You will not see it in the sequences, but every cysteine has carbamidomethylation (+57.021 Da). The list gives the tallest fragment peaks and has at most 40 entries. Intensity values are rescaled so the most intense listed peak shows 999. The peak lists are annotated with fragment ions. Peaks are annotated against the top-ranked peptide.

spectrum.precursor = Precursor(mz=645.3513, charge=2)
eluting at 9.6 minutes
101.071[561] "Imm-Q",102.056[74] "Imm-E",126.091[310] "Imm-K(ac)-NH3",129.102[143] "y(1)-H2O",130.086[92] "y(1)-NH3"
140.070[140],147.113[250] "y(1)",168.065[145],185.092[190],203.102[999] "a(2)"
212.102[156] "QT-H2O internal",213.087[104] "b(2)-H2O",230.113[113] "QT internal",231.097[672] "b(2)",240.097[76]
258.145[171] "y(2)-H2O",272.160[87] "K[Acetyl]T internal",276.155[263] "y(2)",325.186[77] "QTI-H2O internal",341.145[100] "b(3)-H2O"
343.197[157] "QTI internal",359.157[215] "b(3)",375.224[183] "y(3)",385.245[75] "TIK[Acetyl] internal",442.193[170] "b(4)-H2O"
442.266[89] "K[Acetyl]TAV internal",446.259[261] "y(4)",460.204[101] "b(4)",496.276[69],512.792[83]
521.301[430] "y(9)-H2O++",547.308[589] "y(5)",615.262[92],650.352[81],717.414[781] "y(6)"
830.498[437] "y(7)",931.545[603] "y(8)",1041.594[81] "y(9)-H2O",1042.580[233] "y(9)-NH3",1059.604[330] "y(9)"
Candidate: TEQTIK[Acetyl]TAVEK
Confidence: very high
Lower-ranked matches: none found
Modifications: acetylation on K6
Chemical formula: C55H96N14O21
Precursor mass error: +0.5 ppm
Backbone bonds with an ion: 9 of 10
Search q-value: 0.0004
Species: Streptomyces coelicolor
Neutral mass: 1288.688 Da
Order not fixed by the main ion series: T1-E2

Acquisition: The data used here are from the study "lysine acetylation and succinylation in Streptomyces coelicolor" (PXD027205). The sample derives from Streptomyces coelicolor. Experimental condition: strain: M145; material: mycelium cells; medium: TSB with 50 mM glucose; time: log phase, 2 days. Peptides were produced with trypsin as the protease. Note that the data were acquired on Q Exactive HF-X with HCD fragmentation.